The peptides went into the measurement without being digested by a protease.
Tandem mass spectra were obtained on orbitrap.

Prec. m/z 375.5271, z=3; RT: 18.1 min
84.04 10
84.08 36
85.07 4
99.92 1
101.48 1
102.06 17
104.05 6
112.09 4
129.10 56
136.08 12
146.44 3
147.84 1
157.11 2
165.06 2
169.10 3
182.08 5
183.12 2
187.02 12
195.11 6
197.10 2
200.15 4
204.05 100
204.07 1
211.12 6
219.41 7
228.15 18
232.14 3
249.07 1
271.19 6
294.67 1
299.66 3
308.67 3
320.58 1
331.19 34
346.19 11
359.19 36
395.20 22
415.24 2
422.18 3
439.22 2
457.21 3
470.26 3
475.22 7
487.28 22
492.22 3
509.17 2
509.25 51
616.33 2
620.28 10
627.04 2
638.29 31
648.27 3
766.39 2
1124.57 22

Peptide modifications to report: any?
No.

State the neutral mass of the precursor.
1123.559 Da, which is the difference m/z − 1.00728 multiplied by 3.

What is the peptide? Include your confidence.
  RAMKENGRY | 99%

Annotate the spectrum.
84.04 = imm E-H2O, 84.08 = imm K-NH3, 102.06 = imm E, 104.05 = imm M, 112.09 = imm R-NH3, 136.08 = imm Y, 182.08 = y1, 200.15 = a2, 211.12 = b2-NH3, 228.15 = b2, 299.66 = b5-H2O++, 308.67 = b5++, 331.19 = a3, 359.19 = b3, 395.20 = y3, 470.26 = b4-NH3, 487.28 = b4, 492.22 = y4-NH3, 509.25 = y4, 616.33 = b5, 620.28 = y5-H2O, 638.29 = y5, 766.39 = y6, 1124.57 = parent

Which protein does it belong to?
ATP-dependent RNA helicase DDX3X (DDX3X, O00571), residues 252 to 260.